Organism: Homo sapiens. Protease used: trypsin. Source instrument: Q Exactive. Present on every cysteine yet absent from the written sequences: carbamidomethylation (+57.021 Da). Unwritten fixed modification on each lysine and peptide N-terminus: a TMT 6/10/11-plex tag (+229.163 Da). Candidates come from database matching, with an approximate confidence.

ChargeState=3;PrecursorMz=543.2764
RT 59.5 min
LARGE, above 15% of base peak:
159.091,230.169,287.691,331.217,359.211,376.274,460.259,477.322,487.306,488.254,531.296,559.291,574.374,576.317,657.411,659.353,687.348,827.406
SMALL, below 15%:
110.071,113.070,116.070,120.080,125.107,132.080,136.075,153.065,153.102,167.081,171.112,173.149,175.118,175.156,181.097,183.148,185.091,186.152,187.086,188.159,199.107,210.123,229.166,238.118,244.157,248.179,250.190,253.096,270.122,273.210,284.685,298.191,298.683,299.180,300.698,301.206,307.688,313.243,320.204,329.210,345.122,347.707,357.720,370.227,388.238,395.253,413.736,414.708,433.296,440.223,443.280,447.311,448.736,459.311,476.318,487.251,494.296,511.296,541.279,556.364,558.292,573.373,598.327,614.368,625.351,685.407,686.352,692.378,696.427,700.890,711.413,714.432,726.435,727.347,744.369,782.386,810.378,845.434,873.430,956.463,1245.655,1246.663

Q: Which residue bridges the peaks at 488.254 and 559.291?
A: gap=71.037; residue=alanine (A); residue mass=71.037

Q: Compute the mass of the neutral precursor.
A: The m/z less the proton mass (1.00728), all multiplied by 3, is 1626.807 Da.

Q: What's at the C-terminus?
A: Lysine, K.

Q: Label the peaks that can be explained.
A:
m/z 159.091: immonium W
m/z 171.112: internal PT-CO
m/z 181.097: internal PT-H2O
m/z 199.107: internal PT
m/z 230.169: intact tag
m/z 287.691: y3^2
m/z 329.210: y4-H3PO4^2
m/z 331.217: a1
m/z 359.211: b1
m/z 376.274: y1
m/z 459.311: y2-H2O
m/z 460.259: a2
m/z 477.322: y2
m/z 488.254: b2
m/z 531.296: a3
m/z 541.279: b3-H2O
m/z 556.364: y3-H2O
m/z 559.291: b3
m/z 574.374: y3
m/z 657.411: y4-H3PO4
m/z 659.353: a4
m/z 687.348: b4
m/z 845.434: a5
m/z 873.430: b5
m/z 956.463: b6-H3PO4

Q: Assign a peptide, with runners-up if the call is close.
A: EEAQWT[Phospho]PTK
Reliability: 0.99
Close rivals: -

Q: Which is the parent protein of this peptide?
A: Centrosomal protein of 170 kDa (CEP170, Q5SW79), residues 755 to 763.

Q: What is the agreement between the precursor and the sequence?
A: By calculation the m/z is 543.2760, which means an error of +0.8 ppm.

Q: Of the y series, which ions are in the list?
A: y1, y2 and y3.

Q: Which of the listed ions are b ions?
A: b1, b2, b3, b4 and b5.